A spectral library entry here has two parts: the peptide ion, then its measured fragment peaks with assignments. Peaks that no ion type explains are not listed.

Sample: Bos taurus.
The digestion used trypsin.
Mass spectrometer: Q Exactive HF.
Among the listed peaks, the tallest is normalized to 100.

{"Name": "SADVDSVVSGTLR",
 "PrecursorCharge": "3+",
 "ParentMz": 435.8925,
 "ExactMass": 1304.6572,
 "peak_list": [[131.081, 22, "a2"], [159.076, 17, "b2"], [175.119, 39, "y1"], [258.149, 8, "y5-H2O 2+"], [274.103, 17, "b3"], [288.202, 13, "y2"], [389.249, 8, "y3"], [446.272, 32, "y4"], [515.289, 8, "y5-H2O"], [533.305, 100, "y5"], [575.224, 11, "b6"], [632.370, 43, "y6"]]}
Confidence in the match: 99%

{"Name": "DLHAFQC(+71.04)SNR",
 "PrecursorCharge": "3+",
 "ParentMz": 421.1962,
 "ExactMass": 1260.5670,
 "peak_list": [[88.039, 14, "a1"], [101.071, 31, "Imm-Q"], [110.072, 29, "Imm-H"], [120.081, 94, "Imm-F"], [158.092, 10, "y1-NH3"], [175.119, 40, "y1"], [201.124, 29, "a2"], [209.104, 18, "internal HA"], [219.112, 14, "b4 2+"], [229.119, 6, "b2"], [251.150, 5, "internal LH"], [272.136, 8, "y2-NH3"], [289.161, 24, "y2"], [322.185, 6, "internal LHA"], [330.647, 7, "y5-H2O 2+"], [348.164, 7, "b3-H2O"], [359.165, 10, "y3-NH3"], [366.176, 49, "b3"], [376.193, 100, "y3"], [437.214, 49, "b4"], [550.237, 85, "y4"], [584.280, 35, "b5"], [661.271, 26, "y5-NH3"], [712.351, 12, "b6"]]}
Confidence in the match: 99%